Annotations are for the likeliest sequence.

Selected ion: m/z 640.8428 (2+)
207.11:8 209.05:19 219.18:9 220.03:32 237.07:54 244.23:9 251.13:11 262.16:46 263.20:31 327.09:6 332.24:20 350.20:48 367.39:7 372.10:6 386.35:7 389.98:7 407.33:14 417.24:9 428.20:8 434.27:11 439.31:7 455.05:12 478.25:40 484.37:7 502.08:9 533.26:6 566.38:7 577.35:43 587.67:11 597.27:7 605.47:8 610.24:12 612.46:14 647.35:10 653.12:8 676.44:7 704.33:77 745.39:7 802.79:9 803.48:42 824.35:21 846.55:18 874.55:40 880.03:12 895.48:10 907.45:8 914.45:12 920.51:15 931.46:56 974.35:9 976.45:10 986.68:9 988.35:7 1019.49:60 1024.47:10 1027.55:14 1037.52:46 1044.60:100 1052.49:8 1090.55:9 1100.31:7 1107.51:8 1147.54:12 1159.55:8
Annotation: 1044.60 = y10; 704.33 = y7; 1019.49 = b10; 931.46 = y9; 237.07 = b2; 350.20 = b3; 262.16 = y2; 577.35 = b5; 803.48 = y8; 478.25 = b4; 332.24 = b3-H2O; 209.05 = a2; 1027.55 = y10-NH3; 914.45 = y9-NH3; 434.27 = y4; 647.35 = y6; 219.18 = b2-H2O; 417.24 = y4-NH3; 244.23 = y2-H2O; 533.26 = y5
Interpretation: VHLQVGNVGDSR [0.99]
PTMs: none; Monoisotopic mass: 1279.6633 Da; Mass error: +6.0 ppm; Intensity explained: 56%; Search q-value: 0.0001; Order not shown by the fragments: V1-H2, G9-D10, S11-R12

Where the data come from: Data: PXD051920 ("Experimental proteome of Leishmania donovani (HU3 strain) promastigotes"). The sample was prepared from Leishmania donovani. Sample conditions: strain: HU3; material: promastigote cells; time: mid-logarithmic growth phase; medium: RPMI with 10% fetal bovine serum and hemin. The protein sample was treated with trypsin for digestion. Mass spectrometer used: LTQ Orbitrap Velos. Low-resolution MS/MS; allow 0.5 m/z on fragment masses.